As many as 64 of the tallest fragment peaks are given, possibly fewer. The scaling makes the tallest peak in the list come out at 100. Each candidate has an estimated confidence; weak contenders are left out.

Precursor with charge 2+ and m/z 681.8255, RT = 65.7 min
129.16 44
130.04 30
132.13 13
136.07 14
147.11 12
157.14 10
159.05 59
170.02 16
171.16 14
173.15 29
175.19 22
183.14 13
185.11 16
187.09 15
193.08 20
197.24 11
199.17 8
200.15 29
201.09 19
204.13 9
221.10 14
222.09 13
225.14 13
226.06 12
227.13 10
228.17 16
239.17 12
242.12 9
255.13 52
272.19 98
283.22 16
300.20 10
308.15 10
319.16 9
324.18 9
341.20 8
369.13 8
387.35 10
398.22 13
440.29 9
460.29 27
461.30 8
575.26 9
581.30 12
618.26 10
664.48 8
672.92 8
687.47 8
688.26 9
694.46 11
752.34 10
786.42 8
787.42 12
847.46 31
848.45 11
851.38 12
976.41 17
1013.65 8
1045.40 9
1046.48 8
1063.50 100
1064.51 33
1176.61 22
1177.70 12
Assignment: WLSEGNTDWVR
Assignment confidence: 99%
Modifications: none | Mass error: +0.0 ppm | Intensity explained: 38% | Backbone bonds with an ion: 8 of 10 | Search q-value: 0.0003 | Protein: HpcH/HpaI aldolase/citrate lyase family protein, putative (MSMEG_2667, A0QVR7) | Location: 72-82 | Order taken from the database: G5-N6, W9-V10
Fragment ions: 175.19: y1, 460.29: y3, 575.26: y4, 847.46: y7, 976.41: y8, 1063.50: y9, 1176.61: y10, 300.20: b2, 687.47: b6, 157.14: y1-H2O, 369.13: b3-H2O, 272.19: a2, 672.92: prec-H2O²⁺, 461.30: y3 isotope, 848.45: y7 isotope, 1064.51: y9 isotope, 1177.70: y10 isotope

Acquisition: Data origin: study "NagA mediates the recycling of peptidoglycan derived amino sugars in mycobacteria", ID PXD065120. The sample analysed here came from Mycolicibacterium smegmatis. Sample details: material: whole cells; medium: Middlebrook 7H9; time: mid-exponential phase (OD600 0.8); genotype: nagA deletion mutant. Enzyme used for proteolysis: trypsin. Instrument of acquisition: Orbitrap Fusion. Fragments were measured at unit resolution, so match them within 0.5 m/z.